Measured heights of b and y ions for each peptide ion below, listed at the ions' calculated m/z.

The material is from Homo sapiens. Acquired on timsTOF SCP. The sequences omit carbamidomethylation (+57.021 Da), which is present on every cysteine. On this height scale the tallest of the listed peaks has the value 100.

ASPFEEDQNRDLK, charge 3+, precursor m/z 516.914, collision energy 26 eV
{260.1969, 54} [y2]  {387.2169, 38} [y6 2+]  {509.2516, 49} [y8 2+]  {531.3250, 27} [y4]
{573.7729, 67} [y9 2+]  {645.3679, 28} [y5]  {647.3071, 99} [y10 2+]  {695.8335, 100} [y11 2+]
{739.3495, 50} [y12 2+]  {773.4265, 33} [y6]  {1017.4960, 72} [y8]  {1146.5386, 24} [y9]

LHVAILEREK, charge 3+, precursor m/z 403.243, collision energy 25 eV
{251.1503, 69} [b2]  {350.2187, 52} [b3]  {394.2372, 55} [y6 2+]  {421.2558, 55} [b4]
{429.7558, 100} [y7 2+]  {432.2565, 92} [y3]  {479.2900, 32} [y8 2+]  {531.3087, 55} [b9 2+]
{534.3398, 64} [b5]  {547.8195, 30} [y9 2+]  {561.2991, 24} [y4]  {674.3832, 51} [y5]
{776.4665, 13} [b7]  {787.4672, 85} [y6]  {858.5043, 60} [y7]  {957.5728, 30} [y8]

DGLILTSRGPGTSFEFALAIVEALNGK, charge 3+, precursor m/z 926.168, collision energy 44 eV
{286.1397, 70} [b3]  {399.2238, 73} [b4]  {431.2613, 73} [y4]  {502.2984, 27} [y5]
{613.3555, 48} [b6]  {631.3409, 56} [y6]  {730.4094, 60} [y7]  {766.3912, 52} [b15 2+]
{843.4935, 52} [y8]  {856.4887, 36} [b8]  {914.5306, 73} [y9]  {932.4962, 100} [y18 2+]
{1024.0466, 80} [b20 2+]  {1098.6517, 49} [y11]

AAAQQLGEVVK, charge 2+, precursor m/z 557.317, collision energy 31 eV
{246.1812, 100} [y2]  {342.1772, 88} [b4]  {470.2358, 18} [b5]  {531.3137, 57} [y5]
{583.3198, 48} [b6]  {640.3413, 54} [b7]  {644.3978, 91} [y6]  {769.3839, 67} [b8]
{772.4564, 83} [y7]  {900.5149, 41} [y8]

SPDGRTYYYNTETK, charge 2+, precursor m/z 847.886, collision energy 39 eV
{248.1605, 100} [y2]  {300.1190, 77} [b3]  {478.2508, 91} [y4]  {513.2416, 31} [b5]
{614.2892, 51} [b6]  {755.3570, 59} [y6]  {777.3526, 68} [b7]  {940.4159, 68} [b8]
{1447.6124, 37} [b12]

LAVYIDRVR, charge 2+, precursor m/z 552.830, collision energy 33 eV
{274.1874, 23} [y2]  {284.1969, 31} [b3]  {430.2885, 84} [y3]  {447.2602, 100} [b4]
{545.3154, 83} [y4]  {560.3442, 25} [b5]  {658.3995, 30} [y5]  {675.3712, 39} [b6]
{821.4628, 42} [y6]  {831.4723, 50} [b7]  {920.5312, 40} [y7]  {991.5684, 23} [y8]

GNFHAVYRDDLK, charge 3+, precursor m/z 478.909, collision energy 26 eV
{260.1969, 34} [y2]  {375.2238, 39} [y3]  {454.7455, 4} [y7 2+]  {456.1990, 54} [b4]
{490.2508, 31} [y4]  {490.2640, 100} [y8 2+]  {527.2361, 45} [b5]  {530.7516, 36} [b9 2+]
{558.7935, 65} [y9 2+]  {588.2651, 81} [b10 2+]  {626.3045, 37} [b6]  {809.4152, 23} [y6]
{979.5208, 10} [y8]